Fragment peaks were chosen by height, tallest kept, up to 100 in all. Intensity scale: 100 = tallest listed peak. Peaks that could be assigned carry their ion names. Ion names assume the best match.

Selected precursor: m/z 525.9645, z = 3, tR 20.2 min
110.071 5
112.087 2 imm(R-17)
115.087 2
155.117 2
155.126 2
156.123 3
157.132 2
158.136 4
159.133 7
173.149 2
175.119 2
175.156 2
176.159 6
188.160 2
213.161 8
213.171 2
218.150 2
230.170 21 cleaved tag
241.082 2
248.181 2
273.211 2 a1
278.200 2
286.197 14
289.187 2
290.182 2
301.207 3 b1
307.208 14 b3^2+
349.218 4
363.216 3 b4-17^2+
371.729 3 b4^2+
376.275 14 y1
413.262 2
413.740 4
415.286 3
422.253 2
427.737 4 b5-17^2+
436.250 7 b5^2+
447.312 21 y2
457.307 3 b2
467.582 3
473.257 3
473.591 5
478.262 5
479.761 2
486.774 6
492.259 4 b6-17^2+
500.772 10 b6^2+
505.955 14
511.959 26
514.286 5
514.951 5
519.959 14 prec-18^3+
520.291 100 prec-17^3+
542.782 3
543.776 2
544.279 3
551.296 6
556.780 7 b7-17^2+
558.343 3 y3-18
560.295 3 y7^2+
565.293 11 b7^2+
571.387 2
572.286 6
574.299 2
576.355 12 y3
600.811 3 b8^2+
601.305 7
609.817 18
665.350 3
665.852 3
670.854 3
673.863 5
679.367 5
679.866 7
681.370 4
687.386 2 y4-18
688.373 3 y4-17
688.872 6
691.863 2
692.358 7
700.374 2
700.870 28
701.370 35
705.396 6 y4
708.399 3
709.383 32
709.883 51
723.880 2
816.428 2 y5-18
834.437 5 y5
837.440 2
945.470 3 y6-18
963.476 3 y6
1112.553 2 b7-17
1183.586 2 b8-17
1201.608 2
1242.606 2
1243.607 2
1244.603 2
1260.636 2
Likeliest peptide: (tmt)-ARREEEEAK(tmt), almost certain
Mods: a TMT 6/10/11-plex tag on the N-terminus and a TMT 6/10/11-plex tag on K9 | Chemical formula: C60[13C]8H116N18[15N]2O22 | Theoretical neutral mass: 1574.8782 Da | Precursor error: -4.1 ppm | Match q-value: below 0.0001 | Observed mass: 1574.872 Da | Order not shown by the fragments: none

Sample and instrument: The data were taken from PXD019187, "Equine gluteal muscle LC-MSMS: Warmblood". Source species: Equus caballus. Experimental condition: strain: Warmblood; material: gluteus medius muscle; mixed groups: myofibrillar myopathy and control horses in one TMT10 set; extract: RIPA buffer protein extract, tryptic peptides. Digest: trypsin. Measured on Q Exactive HF.